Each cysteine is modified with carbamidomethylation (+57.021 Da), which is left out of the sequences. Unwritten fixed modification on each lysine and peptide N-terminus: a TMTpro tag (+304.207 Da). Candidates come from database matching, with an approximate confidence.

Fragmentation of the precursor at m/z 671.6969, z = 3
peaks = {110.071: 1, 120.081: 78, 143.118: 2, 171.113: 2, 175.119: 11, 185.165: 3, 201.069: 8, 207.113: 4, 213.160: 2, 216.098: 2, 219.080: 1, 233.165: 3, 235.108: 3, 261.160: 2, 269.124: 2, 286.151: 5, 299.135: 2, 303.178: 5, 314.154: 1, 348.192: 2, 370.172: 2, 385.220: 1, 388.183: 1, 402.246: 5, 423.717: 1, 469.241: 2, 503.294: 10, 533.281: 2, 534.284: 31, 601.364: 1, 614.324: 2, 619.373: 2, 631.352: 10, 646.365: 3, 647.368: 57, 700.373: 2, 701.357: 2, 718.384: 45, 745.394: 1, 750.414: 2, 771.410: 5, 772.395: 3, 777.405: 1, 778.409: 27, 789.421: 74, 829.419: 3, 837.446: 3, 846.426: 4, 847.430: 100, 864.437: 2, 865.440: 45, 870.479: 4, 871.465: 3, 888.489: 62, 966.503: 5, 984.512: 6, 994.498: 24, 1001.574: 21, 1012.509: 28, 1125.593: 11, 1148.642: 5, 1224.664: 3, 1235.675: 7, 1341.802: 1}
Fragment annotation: 175.119 is y1; 303.178 is y2; 402.246 is y3; 503.294 is y4; 631.352 is y5; 718.384 is y6; 789.421 is y7; 888.489 is y8; 1001.574 is y9; 1148.642 is y10; 1235.675 is y11; 534.284 is b3; 647.368 is b4; 778.409 is b5; 865.440 is b6; 1012.509 is b7; 1125.593 is b8; 1224.664 is b9; 286.151 is y2-NH3; 385.220 is y3-NH3; 614.324 is y5-NH3; 700.373 is y6-H2O; 701.357 is y6-NH3; 771.410 is y7-H2O; 772.395 is y7-NH3; 870.479 is y8-H2O; 871.465 is y8-NH3; 847.430 is b6-H2O; 994.498 is b7-H2O; 619.373 is a4; 750.414 is a5; 837.446 is a6; 984.512 is a7; 143.118 is int(VA-CO); 171.113 is int(VA); 185.165 is int(LV-CO); 201.069 is int(MS-H2O); 207.113 is int(SF-CO); 213.160 is int(LV); 216.098 is int(SQ); 219.080 is int(MS); 233.165 is int(FL-CO); 235.108 is int(SF); 261.160 is int(FL); 348.192 is int(SFL); 388.183 is int(ASQT); 120.081 is immonium F
Assignment: GGDLMSFLVASQTVQR
Confidence in the match: 99%
Competing matches: none found
Chemical formula: C81[13C]7H146N22[15N]2O27S; Calculated monoisotopic mass: 2012.0686 Da; Precursor error: +0.2 ppm; Matched intensity: 95%; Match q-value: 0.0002; From protein: Mitochondrial potassium channel ATP-binding subunit (Abcb8, Q5RKI8); Neutral mass: 2012.069 Da; Residues whose order the peaks leave open: G1-D3

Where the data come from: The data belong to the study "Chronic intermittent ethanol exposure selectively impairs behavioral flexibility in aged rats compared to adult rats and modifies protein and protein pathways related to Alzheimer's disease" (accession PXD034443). Material from Rattus norvegicus was analysed. Digested with trypsin. These spectra were measured on Q Exactive HF.